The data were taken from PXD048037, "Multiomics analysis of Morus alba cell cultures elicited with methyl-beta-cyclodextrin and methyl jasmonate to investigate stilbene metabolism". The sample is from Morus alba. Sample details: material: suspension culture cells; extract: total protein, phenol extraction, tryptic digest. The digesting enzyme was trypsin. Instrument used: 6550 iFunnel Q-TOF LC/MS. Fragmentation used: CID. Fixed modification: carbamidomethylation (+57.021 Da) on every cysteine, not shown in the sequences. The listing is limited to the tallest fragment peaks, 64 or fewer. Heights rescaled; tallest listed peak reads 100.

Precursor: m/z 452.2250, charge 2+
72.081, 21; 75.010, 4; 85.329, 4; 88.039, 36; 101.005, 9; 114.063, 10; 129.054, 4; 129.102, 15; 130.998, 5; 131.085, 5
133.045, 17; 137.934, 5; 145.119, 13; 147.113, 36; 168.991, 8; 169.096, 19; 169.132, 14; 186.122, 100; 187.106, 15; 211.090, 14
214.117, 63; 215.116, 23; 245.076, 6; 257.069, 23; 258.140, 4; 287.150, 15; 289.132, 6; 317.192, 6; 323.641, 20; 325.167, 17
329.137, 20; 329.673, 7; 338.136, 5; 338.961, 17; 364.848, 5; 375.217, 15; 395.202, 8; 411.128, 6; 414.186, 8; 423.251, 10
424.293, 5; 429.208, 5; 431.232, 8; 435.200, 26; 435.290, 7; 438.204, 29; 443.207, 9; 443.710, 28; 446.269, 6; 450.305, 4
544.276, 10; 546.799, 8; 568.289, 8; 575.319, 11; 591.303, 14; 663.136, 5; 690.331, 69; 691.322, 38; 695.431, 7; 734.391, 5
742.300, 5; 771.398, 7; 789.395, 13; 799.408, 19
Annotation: 72.08 (Imm-V) | 88.04 (Imm-D) | 129.10 (y1-18) | 147.11 (y1) | 186.12 (a2) | 214.12 (b2) | 258.14 (y2-18) | 375.22 (y3) | 395.20 (y7(2+)) | 443.71 (parent-17(2+)) | 446.27 (y4) | 690.33 (y6) | 771.40 (y7-18) | 789.40 (y7)
Best hit: NVDEAVEK
Estimated confidence: 0.90
Chemical formula: C37H62N10O16
Theoretical neutral mass: 902.4345 Da
Bond coverage: 5 of 7
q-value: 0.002
Protein: Dehydrogenase/reductase SDR family member 4 (L484_013612, W9QX41)
Residues: 48-55
Measured neutral mass: 902.435 Da